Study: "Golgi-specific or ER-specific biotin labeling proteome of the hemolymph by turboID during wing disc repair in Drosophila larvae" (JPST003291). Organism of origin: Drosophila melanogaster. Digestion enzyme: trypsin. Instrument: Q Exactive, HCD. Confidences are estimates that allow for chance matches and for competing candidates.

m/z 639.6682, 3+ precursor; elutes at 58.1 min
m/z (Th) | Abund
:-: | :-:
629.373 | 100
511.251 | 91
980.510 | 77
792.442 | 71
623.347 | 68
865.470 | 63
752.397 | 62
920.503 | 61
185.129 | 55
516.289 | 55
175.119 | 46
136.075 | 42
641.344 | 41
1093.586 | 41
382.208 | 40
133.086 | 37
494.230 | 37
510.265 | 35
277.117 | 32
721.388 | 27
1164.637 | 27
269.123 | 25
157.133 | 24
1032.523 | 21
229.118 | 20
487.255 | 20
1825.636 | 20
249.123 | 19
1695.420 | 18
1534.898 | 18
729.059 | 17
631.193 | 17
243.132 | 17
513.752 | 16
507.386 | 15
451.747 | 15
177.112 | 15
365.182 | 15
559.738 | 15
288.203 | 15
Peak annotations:
y1+ +R 175.119
y2+ +L 288.203
y4+ +NN 516.289
y5+ +I 629.373
y6+ +Y 792.442
y7+ +Q 920.503
b2+ +[Delta:H(2)C(2)]-QN 269.123
b3+ +L 382.208
b4+ +E 511.251
b6+ +PL 721.388
b3-NH3+ 365.182
b4-NH3+ 494.230
internal LE 243.132
internal FE-CO 249.123
internal FE 277.117
internal EPLF 487.255
imm. Y 136.075
Rank 1: [Delta:H(2)C(2)]-QNLEPLFEQYINNLR
Posterior probability: 90%
PTMs: an acetaldehyde adduct on the N-terminus
Cleavages seen: 10 of 14
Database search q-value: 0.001
Residues whose order the peaks leave open: Q1-N2, P5-L6, F7-E8